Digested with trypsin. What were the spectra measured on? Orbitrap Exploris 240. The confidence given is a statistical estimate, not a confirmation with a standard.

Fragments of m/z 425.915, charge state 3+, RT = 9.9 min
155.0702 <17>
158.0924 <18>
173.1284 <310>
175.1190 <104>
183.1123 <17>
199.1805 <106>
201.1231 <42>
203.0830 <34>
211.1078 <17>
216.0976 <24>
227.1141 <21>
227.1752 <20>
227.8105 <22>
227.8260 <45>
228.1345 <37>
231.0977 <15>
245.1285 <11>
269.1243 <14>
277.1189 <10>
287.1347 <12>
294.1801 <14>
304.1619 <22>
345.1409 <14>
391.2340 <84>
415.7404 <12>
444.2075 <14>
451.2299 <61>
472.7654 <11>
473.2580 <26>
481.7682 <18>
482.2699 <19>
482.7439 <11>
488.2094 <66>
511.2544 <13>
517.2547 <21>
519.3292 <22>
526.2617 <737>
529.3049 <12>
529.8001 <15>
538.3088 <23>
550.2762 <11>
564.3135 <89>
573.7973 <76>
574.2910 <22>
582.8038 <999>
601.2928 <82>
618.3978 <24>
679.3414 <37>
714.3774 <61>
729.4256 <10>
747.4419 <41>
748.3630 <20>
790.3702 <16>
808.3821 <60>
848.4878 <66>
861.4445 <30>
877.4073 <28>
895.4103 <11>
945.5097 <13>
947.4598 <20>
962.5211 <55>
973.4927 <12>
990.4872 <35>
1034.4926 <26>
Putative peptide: SLINTEVKPFK 99%
Chemical formula: C59H98N14O17 | Calculated mass: 1274.7234 Da | Measured neutral mass: 1274.723 Da
Annotated peaks:
| m/z | ion |
|---|---|
| 173.1284 | a2 |
| 391.2340 | y3 |
| 848.4878 | y7 |
| 962.5211 | y8 |
| 201.1231 | b2 |
| 747.4419 | y6 |
| 473.2580 | y8-17^2 |
| 618.3978 | y5 |
| 538.3088 | y9^2 |
| 519.3292 | y4 |
| 482.2699 | y8^2 M+1 |
| 481.7682 | y8^2 |
| 183.1123 | b2-18 |
| 529.8001 | y9-17^2 |
| 294.1801 | y2 |
| 345.1409 | NTE internal |
| 444.2075 | NTEV internal |
| 945.5097 | y8-17 |
| 415.7404 | y7-18^2 |
| 472.7654 | y8-18^2 |
| 729.4256 | y6-18 |
Apparently also in the isolation window: ILSREDIFER [z=3] - y1 175.1190, b2 227.1752, y2 304.1619, y3 451.2299, y4 564.3135, y5 679.3414, b6 714.3774, y6 808.3821